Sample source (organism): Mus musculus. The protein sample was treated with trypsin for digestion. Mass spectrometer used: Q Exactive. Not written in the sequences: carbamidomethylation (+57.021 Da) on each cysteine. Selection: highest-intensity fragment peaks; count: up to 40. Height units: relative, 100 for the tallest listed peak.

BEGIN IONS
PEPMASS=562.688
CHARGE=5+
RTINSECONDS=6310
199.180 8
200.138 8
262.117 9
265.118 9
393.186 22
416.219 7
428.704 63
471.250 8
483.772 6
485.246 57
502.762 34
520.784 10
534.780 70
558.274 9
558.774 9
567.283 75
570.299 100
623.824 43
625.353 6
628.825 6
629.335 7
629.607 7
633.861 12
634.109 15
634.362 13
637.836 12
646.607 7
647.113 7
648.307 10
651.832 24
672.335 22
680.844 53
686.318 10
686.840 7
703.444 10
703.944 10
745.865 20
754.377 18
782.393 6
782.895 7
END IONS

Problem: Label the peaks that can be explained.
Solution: 502.762 is y7^2+, 567.283 is y8^2+, 623.824 is y9^2+, 416.219 is y9^3+, 680.844 is y10^2+, 754.377 is y11^2+, 648.307 is b5, 393.186 is b6^2+, 428.704 is b7^2+, 485.246 is b8^2+, 534.780 is b9^2+, 570.299 is b10^2+, 651.832 is b11^2+, 782.393 is b13^2+, 558.274 is y8-18^2+, 558.774 is y8-17^2+, 672.335 is y10-17^2+, 745.865 is y11-17^2+, 262.117 is int FN, 782.895 is b13^2+ iso1

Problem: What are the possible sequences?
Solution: RNDYVHALVAYFNIEFTRCHKR (secure, 99%)

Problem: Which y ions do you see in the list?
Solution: y7, y8, y9, y10 and y11.

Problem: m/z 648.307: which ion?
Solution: It is b5 at m/z 648.307: the first 5 residues (RNDYV), charge 1+.

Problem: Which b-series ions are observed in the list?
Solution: b5, b6, b7, b8, b9, b10, b11 and b13.